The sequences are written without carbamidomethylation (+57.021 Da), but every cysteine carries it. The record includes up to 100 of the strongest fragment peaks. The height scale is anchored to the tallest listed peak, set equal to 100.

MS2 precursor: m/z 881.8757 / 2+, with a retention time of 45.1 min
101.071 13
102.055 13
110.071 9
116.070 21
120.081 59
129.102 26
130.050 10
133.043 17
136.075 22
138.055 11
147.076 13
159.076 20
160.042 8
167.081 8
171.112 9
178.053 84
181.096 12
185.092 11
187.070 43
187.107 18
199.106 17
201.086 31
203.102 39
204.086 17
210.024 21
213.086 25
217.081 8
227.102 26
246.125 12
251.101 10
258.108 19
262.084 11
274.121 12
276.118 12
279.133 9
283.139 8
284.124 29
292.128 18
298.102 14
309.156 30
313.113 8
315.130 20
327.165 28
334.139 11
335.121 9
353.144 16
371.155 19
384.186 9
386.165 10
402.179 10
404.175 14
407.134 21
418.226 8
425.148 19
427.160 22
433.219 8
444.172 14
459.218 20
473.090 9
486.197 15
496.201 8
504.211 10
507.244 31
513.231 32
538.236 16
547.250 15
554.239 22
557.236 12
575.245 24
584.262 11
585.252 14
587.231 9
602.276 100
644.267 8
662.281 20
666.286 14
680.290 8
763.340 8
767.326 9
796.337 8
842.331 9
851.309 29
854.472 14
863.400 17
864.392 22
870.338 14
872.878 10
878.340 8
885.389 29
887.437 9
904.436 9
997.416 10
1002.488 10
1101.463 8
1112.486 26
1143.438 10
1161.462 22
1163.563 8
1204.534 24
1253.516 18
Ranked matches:
  SGFPDASSEGPEPTQGEA (confidence 90%)
Modified residues: none; Formula: C73H107N19O32; Calculated mass: 1761.7330 Da; Error: +2.2 ppm; Matched intensity: 39%; Backbone bonds with an ion: 8 of 17; Precursor neutral mass: 1761.737 Da; Stretches of unproven order: S1-F3, P4-D5, S8-E9, G10-E12, P13-T14, G16-A18
Matched peaks: imm. Q = 101.071, imm. E = 102.055, imm. F = 120.081, y2-H2O = 201.086, y3-H2O = 258.108, b3-H2O = 274.121, y3 = 276.118, PDA internal = 284.124, b3 = 292.128, PTQ-H2O internal = 309.156, QGE internal = 315.130, PTQ internal = 327.165, PDAS internal = 371.155, PTQG internal = 384.186, y4-H2O = 386.165, y4 = 404.175, b5-H2O = 486.197, b5 = 504.211, PTQGE internal = 513.231, a6 = 547.250, b6-H2O = 557.236, b6 = 575.245, y6-H2O = 584.262, y6-NH3 = 585.252, PDASSE internal = 587.231, y6 = 602.276, b7-H2O = 644.267, b7 = 662.281, b9 = 878.340, y9 = 885.389, y10-NH3 = 997.416, y11 = 1101.463, b12 = 1161.462

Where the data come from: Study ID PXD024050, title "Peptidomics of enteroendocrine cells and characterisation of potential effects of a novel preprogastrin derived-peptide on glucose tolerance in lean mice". Species: Mus musculus. The spectra come from peptides that were not subjected to protease digestion. Instrument used: Q Exactive.